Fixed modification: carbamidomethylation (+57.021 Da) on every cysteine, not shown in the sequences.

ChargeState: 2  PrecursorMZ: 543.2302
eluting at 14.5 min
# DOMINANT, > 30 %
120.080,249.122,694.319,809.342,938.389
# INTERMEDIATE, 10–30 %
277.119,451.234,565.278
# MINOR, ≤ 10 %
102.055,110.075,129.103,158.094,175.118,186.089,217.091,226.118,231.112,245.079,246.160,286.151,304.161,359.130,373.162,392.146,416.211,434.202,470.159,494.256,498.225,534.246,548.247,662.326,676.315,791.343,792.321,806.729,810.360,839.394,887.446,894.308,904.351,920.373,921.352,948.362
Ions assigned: y1 +R at 175.118 | y2 +E at 304.161 | y3 +F at 451.234 | y4 +N at 565.278 | y5 +E at 694.319 | y6 +D at 809.342 | y7 +E at 938.389 | b2 +FE at 277.119 | b3 +D at 392.146 | y1-NH3 at 158.094 | y2-H2O at 286.151 | y3-NH3 at 434.202 | y4-NH3 at 548.247 | y5-H2O at 676.315 | y6-H2O at 791.343 | y6-NH3 at 792.321 | y7-H2O at 920.373 | y7-NH3 at 921.352 | b7-NH3 at 894.308 | a2 at 249.122 | internal ED at 245.079 | Imm-E at 102.055 | Imm-F at 120.080
Ranking:
1) FEDENFER - 99%
Modified residues: none; Formula: C47H64N12O18; Theoretical neutral mass: 1084.4462 Da; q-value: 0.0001; Neutral mass: 1084.446 Da; Order not fixed by the main ion series: none

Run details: Species: Arabidopsis thaliana. Protease used: trypsin. Data were collected on TripleTOF 5600.